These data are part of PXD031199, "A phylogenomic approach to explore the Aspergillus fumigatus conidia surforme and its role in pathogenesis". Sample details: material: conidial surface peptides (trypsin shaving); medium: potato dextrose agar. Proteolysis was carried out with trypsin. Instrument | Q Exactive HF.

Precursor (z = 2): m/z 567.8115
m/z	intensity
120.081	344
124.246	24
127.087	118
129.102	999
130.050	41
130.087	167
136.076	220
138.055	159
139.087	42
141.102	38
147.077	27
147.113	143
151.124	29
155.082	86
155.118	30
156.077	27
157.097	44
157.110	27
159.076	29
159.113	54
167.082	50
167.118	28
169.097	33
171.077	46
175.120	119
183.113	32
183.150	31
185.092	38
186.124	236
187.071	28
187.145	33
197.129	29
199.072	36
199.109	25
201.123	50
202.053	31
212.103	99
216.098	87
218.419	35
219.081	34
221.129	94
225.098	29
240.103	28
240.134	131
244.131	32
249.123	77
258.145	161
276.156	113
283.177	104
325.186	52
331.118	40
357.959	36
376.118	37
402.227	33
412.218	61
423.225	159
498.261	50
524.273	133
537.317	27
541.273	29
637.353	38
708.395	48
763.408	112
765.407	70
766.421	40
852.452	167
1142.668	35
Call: PGKSGALTFEK, probability 0.99
Formula: C51H83N13O16; Share of listed intensity explained: 50%; Bond coverage: 8 of 10; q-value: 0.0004; Residues the ladder does not order: P1-G2, S4-G5
Annotation: 120.08 Imm-F; 127.09 a2; 129.10 y1-H2O; 130.09 y1-NH3; 147.11 y1; 155.08 b2; 216.10 int(SGA); 258.15 y2-H2O; 276.16 y2; 283.18 b3; 423.23 y3; 524.27 y4; 637.35 y5; 708.40 y6; 852.45 y8